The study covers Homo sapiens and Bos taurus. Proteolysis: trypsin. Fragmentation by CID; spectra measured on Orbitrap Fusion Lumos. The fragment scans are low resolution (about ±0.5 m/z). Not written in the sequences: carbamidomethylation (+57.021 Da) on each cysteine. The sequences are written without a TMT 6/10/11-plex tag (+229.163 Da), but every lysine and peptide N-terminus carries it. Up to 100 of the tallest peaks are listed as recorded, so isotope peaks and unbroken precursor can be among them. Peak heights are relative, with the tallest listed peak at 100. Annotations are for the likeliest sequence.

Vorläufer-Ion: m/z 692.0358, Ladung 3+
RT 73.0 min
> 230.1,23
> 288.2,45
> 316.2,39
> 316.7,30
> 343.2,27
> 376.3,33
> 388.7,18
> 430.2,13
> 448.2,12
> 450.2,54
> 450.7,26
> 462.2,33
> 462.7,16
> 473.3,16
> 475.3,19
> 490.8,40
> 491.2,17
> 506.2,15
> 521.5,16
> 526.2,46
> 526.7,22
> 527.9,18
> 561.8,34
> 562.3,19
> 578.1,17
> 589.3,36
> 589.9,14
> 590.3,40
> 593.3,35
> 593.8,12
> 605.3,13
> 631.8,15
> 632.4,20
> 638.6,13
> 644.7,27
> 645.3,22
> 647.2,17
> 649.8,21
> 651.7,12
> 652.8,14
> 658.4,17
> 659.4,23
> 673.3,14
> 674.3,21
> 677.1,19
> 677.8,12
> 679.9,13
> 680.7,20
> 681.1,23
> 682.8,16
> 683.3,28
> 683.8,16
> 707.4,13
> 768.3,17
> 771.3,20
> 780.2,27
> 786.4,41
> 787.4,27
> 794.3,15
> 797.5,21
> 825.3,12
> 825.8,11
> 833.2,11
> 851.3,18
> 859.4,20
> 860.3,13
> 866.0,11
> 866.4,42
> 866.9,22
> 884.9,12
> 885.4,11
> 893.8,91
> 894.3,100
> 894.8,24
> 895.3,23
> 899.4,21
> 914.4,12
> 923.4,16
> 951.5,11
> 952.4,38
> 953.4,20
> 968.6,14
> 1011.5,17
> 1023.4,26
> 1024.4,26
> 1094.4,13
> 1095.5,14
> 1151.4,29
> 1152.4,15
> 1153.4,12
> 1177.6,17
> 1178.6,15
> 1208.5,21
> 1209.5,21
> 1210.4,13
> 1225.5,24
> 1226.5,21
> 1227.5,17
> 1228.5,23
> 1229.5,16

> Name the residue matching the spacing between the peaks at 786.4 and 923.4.
Gap: 137.0 | Match: histidine (H) | Residue mass: 137.1

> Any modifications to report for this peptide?
Modifications to report: none.

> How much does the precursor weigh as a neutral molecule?
M = (m/z − 1.00728) × 3 = 2073.086 Da.

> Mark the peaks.
288.2 = y2; 794.3 = y6; 895.3 = y7; 952.4 = y8; 1023.4 = y9; 1094.4 = y10; 1151.4 = y11; 644.7 = y12++; 780.2 = y15++; 673.3 = b4; 786.4 = b5; 923.4 = b6; 462.2 = b6++; 490.8 = b7++; 526.2 = b8++; 561.8 = b9++; 590.3 = b10++; 894.3 = b15++; 768.3 = b5-H2O; 787.4 = b5 isotope; 953.4 = y8 isotope; 1152.4 = y11 isotope

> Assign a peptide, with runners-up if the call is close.
WVGTIHGAAGTVYEDLR (99%)

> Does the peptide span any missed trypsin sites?
No site was missed.

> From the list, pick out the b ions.
b4, b5, b6, b7, b8, b9, b10 and b15.

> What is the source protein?
Ubiquitin-conjugating enzyme E2 C (UBE2C, O00762, Homo sapiens), residues 62 to 78 (other genes whose proteins hold it: 1).

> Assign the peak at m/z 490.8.
The peak at m/z 490.8 comes from b7++, that is, the first 7 residues (WVGTIHG), charge 2+.